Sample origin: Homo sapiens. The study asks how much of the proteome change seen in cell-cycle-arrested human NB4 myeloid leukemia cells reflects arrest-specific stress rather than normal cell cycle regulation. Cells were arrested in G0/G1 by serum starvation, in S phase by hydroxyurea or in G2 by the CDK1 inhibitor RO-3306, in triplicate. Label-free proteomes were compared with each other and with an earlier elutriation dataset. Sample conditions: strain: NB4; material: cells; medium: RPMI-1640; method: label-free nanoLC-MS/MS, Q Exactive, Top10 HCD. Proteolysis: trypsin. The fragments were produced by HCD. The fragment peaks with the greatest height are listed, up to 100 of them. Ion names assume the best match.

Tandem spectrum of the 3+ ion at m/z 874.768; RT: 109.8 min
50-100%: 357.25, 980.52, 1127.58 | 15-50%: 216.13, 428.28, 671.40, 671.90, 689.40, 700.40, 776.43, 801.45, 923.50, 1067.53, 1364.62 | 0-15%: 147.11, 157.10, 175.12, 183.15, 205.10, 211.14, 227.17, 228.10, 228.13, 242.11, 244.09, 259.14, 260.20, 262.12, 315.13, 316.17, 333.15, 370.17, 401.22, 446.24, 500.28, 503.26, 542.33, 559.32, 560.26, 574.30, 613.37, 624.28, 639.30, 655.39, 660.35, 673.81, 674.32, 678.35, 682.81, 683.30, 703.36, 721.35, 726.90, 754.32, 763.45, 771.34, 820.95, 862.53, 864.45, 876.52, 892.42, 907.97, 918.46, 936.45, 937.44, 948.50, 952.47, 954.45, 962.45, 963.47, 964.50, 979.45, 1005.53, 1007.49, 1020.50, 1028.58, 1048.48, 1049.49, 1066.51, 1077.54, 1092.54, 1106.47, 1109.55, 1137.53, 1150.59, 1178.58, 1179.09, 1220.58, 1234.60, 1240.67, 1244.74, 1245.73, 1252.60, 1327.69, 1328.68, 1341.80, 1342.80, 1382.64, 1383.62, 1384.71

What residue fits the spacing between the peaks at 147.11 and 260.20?
The gap amounts to 113.09; the matching residue is leucine or isoleucine (L/I) at residue mass 113.08.

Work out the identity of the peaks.
y(1)	147.11
y(2)	260.20
y(3)	357.25
y(4)	428.28
y(5)	542.33
y(6)	689.40
y(7)	776.43
y(8)	923.50
y(9)	980.52
y(10)	1127.58
y(11)	1240.67
y(12)	1327.69
y(13)	1384.71
b(2)	259.14
b(4)	503.26
b(5)	574.30
b(8)	892.42
b(9)	979.45
b(11)	1137.53
b(14)	1382.64
b(2)-NH3	242.11
b(6)-H2O	703.36
b(10)-H2O	1048.48
b(11)-H2O^2	560.26
b(13)-H2O^2	639.30
b(14)-H2O	1364.62
b(14)-H2O^2	682.81
b(14)-NH3^2	683.30
internal PL-CO	183.15
internal FG	205.10
internal PL	211.14
internal FN	262.12
internal PFA	316.17
internal FNA	333.15

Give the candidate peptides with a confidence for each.
#1 [Carbamyl]-SKPFAFGNSSATGSLFGFSFNAPLK (99%)